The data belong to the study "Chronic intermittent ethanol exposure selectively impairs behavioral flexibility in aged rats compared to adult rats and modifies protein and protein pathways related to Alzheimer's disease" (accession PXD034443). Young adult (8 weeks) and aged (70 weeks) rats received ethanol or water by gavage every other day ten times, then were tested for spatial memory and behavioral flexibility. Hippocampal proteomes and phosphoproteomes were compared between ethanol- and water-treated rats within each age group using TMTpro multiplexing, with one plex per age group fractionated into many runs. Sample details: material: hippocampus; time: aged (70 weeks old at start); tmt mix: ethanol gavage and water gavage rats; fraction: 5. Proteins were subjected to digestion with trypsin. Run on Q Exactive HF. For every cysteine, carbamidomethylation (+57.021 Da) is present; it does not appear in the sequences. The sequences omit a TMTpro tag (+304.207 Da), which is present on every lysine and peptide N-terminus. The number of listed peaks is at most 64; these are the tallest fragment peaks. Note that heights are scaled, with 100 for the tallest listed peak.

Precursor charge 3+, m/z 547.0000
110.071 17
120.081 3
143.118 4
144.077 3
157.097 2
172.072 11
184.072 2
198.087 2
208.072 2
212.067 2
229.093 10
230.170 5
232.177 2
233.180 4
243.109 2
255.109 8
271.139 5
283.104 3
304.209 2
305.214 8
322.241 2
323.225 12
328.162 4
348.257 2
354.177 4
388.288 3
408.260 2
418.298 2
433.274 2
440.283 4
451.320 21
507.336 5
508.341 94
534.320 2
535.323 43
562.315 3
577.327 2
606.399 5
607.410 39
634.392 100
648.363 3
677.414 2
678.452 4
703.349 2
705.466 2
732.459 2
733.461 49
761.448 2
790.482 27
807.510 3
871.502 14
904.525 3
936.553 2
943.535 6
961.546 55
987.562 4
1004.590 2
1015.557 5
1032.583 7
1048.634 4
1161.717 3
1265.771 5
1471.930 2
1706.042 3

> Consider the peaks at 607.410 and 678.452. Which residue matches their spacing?
A difference of 71.042 is observed; it matches alanine (A), residue mass 71.037.

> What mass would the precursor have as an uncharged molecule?
1637.978 Da. Working: subtract the proton mass 1.00728 from the m/z, then multiply by 3.

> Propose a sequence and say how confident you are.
{"MVVVGNGAVGK": "very high"}

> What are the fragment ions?
144.08 int GN-CO, 157.10 int VG, 172.07 int GN, 229.09 int GNG, 243.11 int NGA, 271.14 int VGN, 304.21 y3++, 305.21 intact tag, 328.16 int VGNG, 408.26 a1+, 451.32 y1+, 508.34 y2+, 535.32 b2+, 606.40 a3+, 607.41 y3+, 634.39 b3+, 678.45 y4+, 705.47 a4+, 733.46 b4+, 790.48 b5+, 904.53 b6+, 943.54 b7-H2O+, 961.55 b7+, 1004.59 a8+, 1015.56 b8-NH3+, 1032.58 b8+

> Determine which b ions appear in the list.
b2, b3, b4, b5, b6, b7 and b8.

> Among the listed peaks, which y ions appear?
y1, y2, y3 and y4.